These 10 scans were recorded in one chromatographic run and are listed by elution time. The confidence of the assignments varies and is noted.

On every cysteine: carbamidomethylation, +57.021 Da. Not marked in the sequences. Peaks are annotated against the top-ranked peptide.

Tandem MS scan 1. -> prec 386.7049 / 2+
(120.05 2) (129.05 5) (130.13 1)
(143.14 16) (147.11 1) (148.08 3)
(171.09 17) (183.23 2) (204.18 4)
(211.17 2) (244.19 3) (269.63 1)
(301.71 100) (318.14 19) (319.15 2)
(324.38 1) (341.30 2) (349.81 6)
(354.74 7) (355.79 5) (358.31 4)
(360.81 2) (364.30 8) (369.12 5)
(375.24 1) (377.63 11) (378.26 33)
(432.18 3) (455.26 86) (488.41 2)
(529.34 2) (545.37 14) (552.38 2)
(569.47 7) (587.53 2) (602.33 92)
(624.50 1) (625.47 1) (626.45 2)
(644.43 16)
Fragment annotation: y1-H2O = 129.05; a2 = 143.14; y1 = 147.11; b2 = 171.09; y2 = 244.19; y5++ = 301.71; b3 = 318.14; y3-NH3 = 341.30; precursor-H2O++ = 377.63; y4 = 455.26; y5 = 602.33; b6 = 626.45
Top candidate: GLM[Oxidation]PNPK
Reliability: good, 85%
Could also be: anything else [speculative, 15%]
Modified residues: oxidation on M3
Error: +0.4 ppm
Precursor neutral mass: 771.395 Da
Order not shown by the fragments: G1-L2, P4-N5

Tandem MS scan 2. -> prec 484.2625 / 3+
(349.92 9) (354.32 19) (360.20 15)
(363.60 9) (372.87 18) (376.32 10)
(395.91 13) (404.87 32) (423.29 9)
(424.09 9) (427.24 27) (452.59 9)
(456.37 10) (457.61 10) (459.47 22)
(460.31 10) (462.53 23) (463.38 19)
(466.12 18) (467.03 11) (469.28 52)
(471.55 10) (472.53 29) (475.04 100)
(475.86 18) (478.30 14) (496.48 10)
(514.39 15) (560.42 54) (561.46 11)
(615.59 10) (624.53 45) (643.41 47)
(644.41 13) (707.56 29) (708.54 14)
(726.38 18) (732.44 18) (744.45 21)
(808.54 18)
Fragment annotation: nothing assigned
Top candidate: no peptide assigned
Precursor neutral mass: 1449.766 Da

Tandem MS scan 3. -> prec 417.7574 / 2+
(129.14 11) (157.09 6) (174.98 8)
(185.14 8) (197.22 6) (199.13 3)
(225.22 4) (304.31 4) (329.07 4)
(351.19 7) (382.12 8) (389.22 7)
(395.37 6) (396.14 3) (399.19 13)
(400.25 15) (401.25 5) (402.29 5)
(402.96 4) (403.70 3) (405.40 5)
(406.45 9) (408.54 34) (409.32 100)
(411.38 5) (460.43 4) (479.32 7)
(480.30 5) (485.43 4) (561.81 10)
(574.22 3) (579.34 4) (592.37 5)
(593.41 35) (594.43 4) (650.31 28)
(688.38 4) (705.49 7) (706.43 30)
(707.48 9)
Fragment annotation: y1-H2O = 129.14; b2-NH3 = 225.22; y3 = 351.19; precursor-H2O++ = 408.54; y5 = 593.41; y5 isotope = 594.43; y6 = 706.43; y6 isotope = 707.48
Top candidate: KIIEGFK
Reliability: good, 95%
Modified residues: none
Error: -1.0 ppm
Precursor neutral mass: 833.500 Da
Order not shown by the fragments: I3-E4, G5-K7

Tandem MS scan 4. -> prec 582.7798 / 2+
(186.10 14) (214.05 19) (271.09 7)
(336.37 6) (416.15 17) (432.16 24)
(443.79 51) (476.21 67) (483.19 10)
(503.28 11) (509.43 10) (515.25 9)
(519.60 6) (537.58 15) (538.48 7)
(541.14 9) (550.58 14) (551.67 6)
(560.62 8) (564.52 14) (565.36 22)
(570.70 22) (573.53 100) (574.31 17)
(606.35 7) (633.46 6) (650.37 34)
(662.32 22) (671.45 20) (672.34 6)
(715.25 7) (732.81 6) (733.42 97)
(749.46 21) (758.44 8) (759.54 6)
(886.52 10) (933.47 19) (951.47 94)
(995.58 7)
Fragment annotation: nothing assigned
Top candidate: unknown
Precursor neutral mass: 1163.545 Da

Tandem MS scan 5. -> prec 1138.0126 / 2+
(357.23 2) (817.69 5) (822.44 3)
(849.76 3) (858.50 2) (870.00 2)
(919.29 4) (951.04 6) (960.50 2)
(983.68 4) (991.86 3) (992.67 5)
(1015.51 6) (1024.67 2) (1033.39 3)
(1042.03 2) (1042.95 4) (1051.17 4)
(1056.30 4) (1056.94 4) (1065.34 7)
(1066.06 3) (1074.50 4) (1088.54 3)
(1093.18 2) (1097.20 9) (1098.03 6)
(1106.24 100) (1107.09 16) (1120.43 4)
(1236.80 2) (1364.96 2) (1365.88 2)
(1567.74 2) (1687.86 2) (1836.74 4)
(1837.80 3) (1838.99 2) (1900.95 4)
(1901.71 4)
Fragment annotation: y3-H2O = 357.23; y7 = 822.44; b16++ = 951.04; y17++ = 991.86; b17++ = 1015.51; b13 = 1567.74; b16 = 1900.95
Top candidate: YEVGEGM[Oxidation]EKREENFADEVK
Reliability: good, 90%
Modified residues: oxidation on M7
Error: -0.2 ppm
Precursor neutral mass: 2274.011 Da
Order not shown by the fragments: Y1-E2, V3-E12, F14-D16, V18-K19

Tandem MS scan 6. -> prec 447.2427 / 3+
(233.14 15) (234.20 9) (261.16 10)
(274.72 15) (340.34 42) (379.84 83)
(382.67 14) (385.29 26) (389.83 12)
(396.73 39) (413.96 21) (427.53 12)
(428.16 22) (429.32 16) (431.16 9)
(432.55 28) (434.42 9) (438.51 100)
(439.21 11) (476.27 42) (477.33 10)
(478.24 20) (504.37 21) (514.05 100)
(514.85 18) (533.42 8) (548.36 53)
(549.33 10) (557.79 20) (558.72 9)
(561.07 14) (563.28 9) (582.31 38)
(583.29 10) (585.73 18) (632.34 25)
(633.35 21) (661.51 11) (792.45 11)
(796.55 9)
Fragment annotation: nothing assigned
Top candidate: no reliable match
Precursor neutral mass: 1338.706 Da

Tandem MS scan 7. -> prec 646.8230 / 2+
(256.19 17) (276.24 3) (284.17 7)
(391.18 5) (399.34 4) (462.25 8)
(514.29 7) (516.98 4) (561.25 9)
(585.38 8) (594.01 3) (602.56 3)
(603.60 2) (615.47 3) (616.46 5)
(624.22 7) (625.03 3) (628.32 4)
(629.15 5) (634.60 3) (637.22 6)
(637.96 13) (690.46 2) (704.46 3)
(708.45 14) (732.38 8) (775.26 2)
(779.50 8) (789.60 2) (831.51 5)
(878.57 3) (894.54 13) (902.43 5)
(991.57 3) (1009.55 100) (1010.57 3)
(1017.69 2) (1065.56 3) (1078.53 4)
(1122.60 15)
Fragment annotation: a3 = 256.19; y2 = 276.24; b3 = 284.17; b4 = 399.34; b5 = 514.29; a6 = 615.47; precursor-H2O++ = 637.96; y6 = 779.50; y7 = 894.54; y8-H2O = 991.57; y8 = 1009.55; y8 isotope = 1010.57; b9 = 1017.69; y9 = 1122.60
Top candidate: LGLDDEINFEK
Reliability: good, 85%
Could also be: anything else [speculative, 15%]
Modified residues: none
Error: +1.4 ppm
Precursor neutral mass: 1291.631 Da
Order not shown by the fragments: L1-G2, E6-F9, E10-K11

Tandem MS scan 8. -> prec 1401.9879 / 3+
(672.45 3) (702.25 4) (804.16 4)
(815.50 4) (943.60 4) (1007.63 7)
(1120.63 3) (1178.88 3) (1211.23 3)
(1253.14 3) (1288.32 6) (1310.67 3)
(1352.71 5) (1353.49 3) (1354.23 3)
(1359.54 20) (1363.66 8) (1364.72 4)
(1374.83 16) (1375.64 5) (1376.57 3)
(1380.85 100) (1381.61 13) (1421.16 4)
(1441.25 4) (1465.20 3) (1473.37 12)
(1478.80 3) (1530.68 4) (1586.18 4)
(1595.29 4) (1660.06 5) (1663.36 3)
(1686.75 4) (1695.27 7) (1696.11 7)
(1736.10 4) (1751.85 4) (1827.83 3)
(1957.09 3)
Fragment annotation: y14++ = 804.16; b14++ = 815.50; y9 = 1007.63; y10 = 1120.63; b21++ = 1178.88; y32+++ = 1211.23; y23++ = 1288.32; y36+++ = 1359.54; b25++ = 1421.16; y13 = 1478.80; y27++ = 1530.68; y30++ = 1695.27; y15 = 1736.10
Top candidate: QMQGEEIAEEDLQKAQEQAQAIEKDENISALM[Oxidation]NAEQK
Reliability: good, 90%
Modified residues: oxidation on M32
Error: -3.9 ppm
Precursor neutral mass: 4202.942 Da
Order not shown by the fragments: M2-E5, E6-I7, A8-E10, D11-K14, A15-A21, E26-N27, S29-K37

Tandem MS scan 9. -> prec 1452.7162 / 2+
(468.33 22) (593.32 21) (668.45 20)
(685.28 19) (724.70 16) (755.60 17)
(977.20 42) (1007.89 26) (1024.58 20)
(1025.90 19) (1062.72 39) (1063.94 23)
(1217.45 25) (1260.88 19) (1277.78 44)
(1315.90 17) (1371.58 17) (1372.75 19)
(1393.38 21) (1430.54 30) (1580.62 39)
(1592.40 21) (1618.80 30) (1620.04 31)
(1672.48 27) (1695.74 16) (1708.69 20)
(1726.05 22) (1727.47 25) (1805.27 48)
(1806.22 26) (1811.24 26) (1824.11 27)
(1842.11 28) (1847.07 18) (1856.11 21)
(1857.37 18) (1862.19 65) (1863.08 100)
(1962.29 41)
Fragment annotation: nothing assigned
Top candidate: unknown
Precursor neutral mass: 2903.418 Da

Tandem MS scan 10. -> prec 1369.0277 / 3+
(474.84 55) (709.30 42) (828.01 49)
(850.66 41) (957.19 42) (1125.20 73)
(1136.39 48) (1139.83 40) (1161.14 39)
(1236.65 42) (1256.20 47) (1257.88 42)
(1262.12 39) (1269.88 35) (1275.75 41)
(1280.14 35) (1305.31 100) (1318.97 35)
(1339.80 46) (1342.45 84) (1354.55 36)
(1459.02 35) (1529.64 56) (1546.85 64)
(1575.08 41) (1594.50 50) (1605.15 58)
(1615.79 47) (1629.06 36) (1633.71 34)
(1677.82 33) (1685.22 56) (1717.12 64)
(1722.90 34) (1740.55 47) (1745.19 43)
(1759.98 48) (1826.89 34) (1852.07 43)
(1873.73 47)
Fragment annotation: nothing assigned
Top candidate: no peptide assigned
Precursor neutral mass: 4104.061 Da

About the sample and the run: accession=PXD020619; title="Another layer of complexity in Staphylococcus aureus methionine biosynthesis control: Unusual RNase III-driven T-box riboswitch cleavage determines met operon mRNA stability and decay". Biological source: Staphylococcus aureus subsp. aureus str. Newman. Sample details: strain: Newman; material: cells; medium: chemically defined medium without methionine; treatment: methionine addition after methionine deprivation; dose: 10 mM methionine; time: 60 min after methionine addition; method: Orbitrap Elite, label-free. Digestion of the proteins employed trypsin. Fragmentation | CID. Low-resolution MS/MS; allow 0.5 m/z on fragment masses.